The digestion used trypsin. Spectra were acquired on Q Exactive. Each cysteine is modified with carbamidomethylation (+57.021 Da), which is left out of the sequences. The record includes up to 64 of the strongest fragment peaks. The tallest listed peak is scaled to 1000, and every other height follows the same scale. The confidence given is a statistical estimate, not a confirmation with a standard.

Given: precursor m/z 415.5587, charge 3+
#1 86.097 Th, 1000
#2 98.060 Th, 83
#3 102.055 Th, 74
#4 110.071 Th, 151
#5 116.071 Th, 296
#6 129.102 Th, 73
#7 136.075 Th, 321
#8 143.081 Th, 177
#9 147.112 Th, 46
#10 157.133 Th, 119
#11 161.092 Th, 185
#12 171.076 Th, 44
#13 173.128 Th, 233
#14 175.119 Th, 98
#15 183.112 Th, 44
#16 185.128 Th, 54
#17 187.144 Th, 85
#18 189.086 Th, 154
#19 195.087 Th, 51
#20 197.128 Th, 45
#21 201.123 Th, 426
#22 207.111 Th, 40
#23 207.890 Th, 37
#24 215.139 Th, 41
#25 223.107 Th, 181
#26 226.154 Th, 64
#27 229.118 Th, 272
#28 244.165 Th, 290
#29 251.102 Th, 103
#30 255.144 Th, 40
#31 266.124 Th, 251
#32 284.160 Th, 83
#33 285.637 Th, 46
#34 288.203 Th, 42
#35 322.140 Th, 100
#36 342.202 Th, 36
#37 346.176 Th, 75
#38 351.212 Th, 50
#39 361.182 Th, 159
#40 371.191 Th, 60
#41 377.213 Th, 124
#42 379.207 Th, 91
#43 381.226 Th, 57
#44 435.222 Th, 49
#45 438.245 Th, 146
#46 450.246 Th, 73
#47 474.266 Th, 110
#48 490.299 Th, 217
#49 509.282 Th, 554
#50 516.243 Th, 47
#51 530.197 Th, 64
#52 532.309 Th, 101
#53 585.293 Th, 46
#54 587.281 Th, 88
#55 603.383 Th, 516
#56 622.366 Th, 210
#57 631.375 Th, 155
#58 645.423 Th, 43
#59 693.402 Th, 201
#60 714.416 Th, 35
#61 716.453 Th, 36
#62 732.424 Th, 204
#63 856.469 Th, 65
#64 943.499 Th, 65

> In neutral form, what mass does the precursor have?
The m/z less the proton mass (1.00728), all multiplied by 3, is 1243.654 Da.

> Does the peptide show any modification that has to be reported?
None to report.

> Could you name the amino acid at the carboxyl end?
It is lysine (K).

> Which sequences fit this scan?
STLSYAIAGHPK [very high, 99%]

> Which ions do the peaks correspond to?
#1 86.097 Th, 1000 immonium L/I
#2 98.060 Th, 83 n/a
#3 102.055 Th, 74 n/a
#4 110.071 Th, 151 immonium H
#5 116.071 Th, 296 n/a
#6 129.102 Th, 73 y1-H2O
#7 136.075 Th, 321 immonium Y
#8 143.081 Th, 177 n/a
#9 147.112 Th, 46 y1
#10 157.133 Th, 119 int AI-CO
#11 161.092 Th, 185 a2
#12 171.076 Th, 44 b2-H2O
#13 173.128 Th, 233 int LS-CO
#14 175.119 Th, 98 n/a
#15 183.112 Th, 44 int LS-H2O
#16 185.128 Th, 54 int AI
#17 187.144 Th, 85 int TL-CO
#18 189.086 Th, 154 b2
#19 195.087 Th, 51 int GH
#20 197.128 Th, 45 int TL-H2O
#21 201.123 Th, 426 int LS
#22 207.111 Th, 40 n/a
#23 207.890 Th, 37 n/a
#24 215.139 Th, 41 int TL
#25 223.107 Th, 181 int SY-CO
#26 226.154 Th, 64 y2-H2O
#27 229.118 Th, 272 n/a
#28 244.165 Th, 290 y2
#29 251.102 Th, 103 int SY
#30 255.144 Th, 40 y5 2+
#31 266.124 Th, 251 int AGH
#32 284.160 Th, 83 b3-H2O
#33 285.637 Th, 46 n/a
#34 288.203 Th, 42 n/a
#35 322.140 Th, 100 int SYA
#36 342.202 Th, 36 n/a
#37 346.176 Th, 75 n/a
#38 351.212 Th, 50 n/a
#39 361.182 Th, 159 n/a
#40 371.191 Th, 60 b4-H2O
#41 377.213 Th, 124 n/a
#42 379.207 Th, 91 int IAGH
#43 381.226 Th, 57 y3
#44 435.222 Th, 49 int LSYA
#45 438.245 Th, 146 y4
#46 450.246 Th, 73 n/a
#47 474.266 Th, 110 n/a
#48 490.299 Th, 217 n/a
#49 509.282 Th, 554 y5
#50 516.243 Th, 47 n/a
#51 530.197 Th, 64 n/a
#52 532.309 Th, 101 n/a
#53 585.293 Th, 46 n/a
#54 587.281 Th, 88 n/a
#55 603.383 Th, 516 n/a
#56 622.366 Th, 210 y6
#57 631.375 Th, 155 n/a
#58 645.423 Th, 43 n/a
#59 693.402 Th, 201 y7
#60 714.416 Th, 35 n/a
#61 716.453 Th, 36 n/a
#62 732.424 Th, 204 n/a
#63 856.469 Th, 65 y8
#64 943.499 Th, 65 y9